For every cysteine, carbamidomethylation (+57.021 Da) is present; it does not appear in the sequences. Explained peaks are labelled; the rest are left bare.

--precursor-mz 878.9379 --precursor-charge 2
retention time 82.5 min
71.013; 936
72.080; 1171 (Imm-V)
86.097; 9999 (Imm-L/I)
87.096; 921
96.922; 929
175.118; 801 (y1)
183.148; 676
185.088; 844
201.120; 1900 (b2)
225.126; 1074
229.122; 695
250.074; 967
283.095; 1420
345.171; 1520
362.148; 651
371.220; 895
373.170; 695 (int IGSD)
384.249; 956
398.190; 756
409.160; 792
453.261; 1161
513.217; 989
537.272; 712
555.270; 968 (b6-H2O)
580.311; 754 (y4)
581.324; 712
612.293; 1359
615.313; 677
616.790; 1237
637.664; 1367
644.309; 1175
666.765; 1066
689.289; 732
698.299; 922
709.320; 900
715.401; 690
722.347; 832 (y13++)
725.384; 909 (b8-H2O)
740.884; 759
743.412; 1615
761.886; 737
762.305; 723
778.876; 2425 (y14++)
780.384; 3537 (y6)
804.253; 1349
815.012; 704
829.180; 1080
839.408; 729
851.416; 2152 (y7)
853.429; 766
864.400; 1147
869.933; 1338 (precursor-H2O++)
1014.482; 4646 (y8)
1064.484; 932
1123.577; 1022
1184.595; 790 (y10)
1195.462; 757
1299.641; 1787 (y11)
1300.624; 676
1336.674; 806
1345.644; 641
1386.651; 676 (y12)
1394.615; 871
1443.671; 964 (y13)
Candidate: ISIGSDAVYAAEEYLR
P(correct): 0.99
PTMs: none
Molecular formula: C78H121N19O27
Calculated mass: 1755.8679 Da
Precursor mass error: -3.8 ppm
Bond coverage: 10 of 15
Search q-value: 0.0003
From protein: Imidazole glycerol phosphate synthase hisHF (L484_008077, W9R2X5)
Protein positions: 512-527
Measured neutral mass: 1755.861 Da
Order not fixed by the main ion series: I1-S2, A7-V8, A11-E12, E13-L15

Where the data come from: Sampled organism(s): Morus alba. Conditions of this sample: material: suspension culture cells; extract: total protein, phenol extraction, tryptic digest; time: 72 h. Digestion of the proteins employed trypsin. These are CID spectra acquired on 6550 iFunnel Q-TOF LC/MS.